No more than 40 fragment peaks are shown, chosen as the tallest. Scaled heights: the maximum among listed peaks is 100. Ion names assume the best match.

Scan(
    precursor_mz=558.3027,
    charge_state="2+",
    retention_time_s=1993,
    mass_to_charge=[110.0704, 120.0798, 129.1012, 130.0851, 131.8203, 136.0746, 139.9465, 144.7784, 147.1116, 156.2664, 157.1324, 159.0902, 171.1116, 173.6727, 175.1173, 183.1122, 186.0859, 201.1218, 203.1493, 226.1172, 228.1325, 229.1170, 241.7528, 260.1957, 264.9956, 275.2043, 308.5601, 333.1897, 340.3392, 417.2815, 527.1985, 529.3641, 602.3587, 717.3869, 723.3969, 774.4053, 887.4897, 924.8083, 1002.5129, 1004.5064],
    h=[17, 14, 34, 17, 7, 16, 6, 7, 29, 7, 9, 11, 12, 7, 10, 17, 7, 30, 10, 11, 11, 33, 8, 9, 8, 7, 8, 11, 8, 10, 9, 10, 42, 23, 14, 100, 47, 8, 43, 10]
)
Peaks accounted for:
203.1493  y(1)
417.2815  y(3)
602.3587  y(5)
717.3869  y(6)
774.4053  y(7)
887.4897  y(8)
1002.5129  y(9)
229.1170  b(2)
201.1218  a(2)
171.1116  int. IG
186.0859  int. GQ
Assignment: IDIGDGQTIR[+28.0313] [high]
Molecular formula: C47H82N14O17
Calculated monoisotopic mass: 1114.5982 Da
Mass error: -6.6 ppm
Intensity explained: 51%
Source protein: 2-succinyl-5-enolpyruvyl-6-hydroxy-3-cyclohexene-1-carboxylate synthase (menD, A5FG67)
Position in protein: 110-119
Observed mass: 1114.591 Da

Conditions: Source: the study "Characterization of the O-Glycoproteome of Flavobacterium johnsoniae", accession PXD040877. This one is from Flavobacterium johnsoniae UW101. Protein digestion was performed with trypsin. These spectra were measured on Orbitrap Fusion Lumos.